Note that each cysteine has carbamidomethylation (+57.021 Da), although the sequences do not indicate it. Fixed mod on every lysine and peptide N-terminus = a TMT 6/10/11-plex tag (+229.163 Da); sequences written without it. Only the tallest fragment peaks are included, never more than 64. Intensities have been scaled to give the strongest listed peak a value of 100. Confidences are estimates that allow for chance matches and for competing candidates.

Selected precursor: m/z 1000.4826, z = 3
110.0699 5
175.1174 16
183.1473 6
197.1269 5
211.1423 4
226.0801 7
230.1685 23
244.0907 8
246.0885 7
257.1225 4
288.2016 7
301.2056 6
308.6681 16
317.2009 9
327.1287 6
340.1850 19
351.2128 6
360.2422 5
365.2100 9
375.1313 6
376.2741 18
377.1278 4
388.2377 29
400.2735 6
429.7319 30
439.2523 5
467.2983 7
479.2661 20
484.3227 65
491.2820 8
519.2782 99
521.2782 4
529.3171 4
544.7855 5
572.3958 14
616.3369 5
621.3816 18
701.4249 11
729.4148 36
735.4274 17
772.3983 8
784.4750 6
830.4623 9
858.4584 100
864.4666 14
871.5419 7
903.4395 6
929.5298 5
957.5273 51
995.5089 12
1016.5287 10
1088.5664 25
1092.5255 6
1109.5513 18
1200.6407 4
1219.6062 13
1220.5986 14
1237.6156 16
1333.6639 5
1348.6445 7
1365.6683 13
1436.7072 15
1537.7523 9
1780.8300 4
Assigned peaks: Imm-H = 110.07, y1 = 175.12, int. PI-CO = 183.15, int. PV = 197.13, int. PI = 211.14, int. NE-H2O = 226.08, whole tag = 230.17, int. NE = 244.09, int. MN = 246.09, int. QQ = 257.12, y2 = 288.20, b1 = 317.20, int. PIE = 340.19, a2 = 360.24, int. MNE = 375.13, int. MMN = 377.13, b2 = 388.24, int. PIEV = 439.25, y4-NH3 = 467.30, y4 = 484.32, a3 = 491.28, b3 = 519.28, b4 = 616.34, y5 = 621.38, a5 = 701.42, b5 = 729.41, y6 = 735.43, a6 = 830.46, b6 = 858.46, y7 = 864.47, a7 = 929.53, b7 = 957.53, y8 = 995.51, b8 = 1088.57, y9-NH3 = 1092.53, y9 = 1109.55, b9 = 1219.61, y10 = 1237.62, y11-NH3 = 1348.64, y11 = 1365.67, y12 = 1436.71, y13 = 1537.75, y15 = 1780.83
Peptide call: SAMPIEVMMNETAQQNMENHPVIR
Estimated confidence: 0.99
Close rivals: nothing close
PTMs: only the fixed ones | Theoretical neutral mass: 2998.4336 Da | Mass error: -2.5 ppm | Matched intensity: 79% | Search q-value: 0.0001 | Measured neutral mass: 2998.426 Da | Residues the ladder does not order: N10-E11, P21-V22

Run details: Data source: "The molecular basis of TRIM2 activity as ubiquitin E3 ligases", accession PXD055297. Species in the dataset: Homo sapiens and Mus musculus. Sample details: method: TMT isobaric labelling, high pH reversed-phase fractionation, nanoLC-MS/MS DDA; fraction: fraction 11. Proteolysis was carried out with trypsin. Ions fragmented via HCD.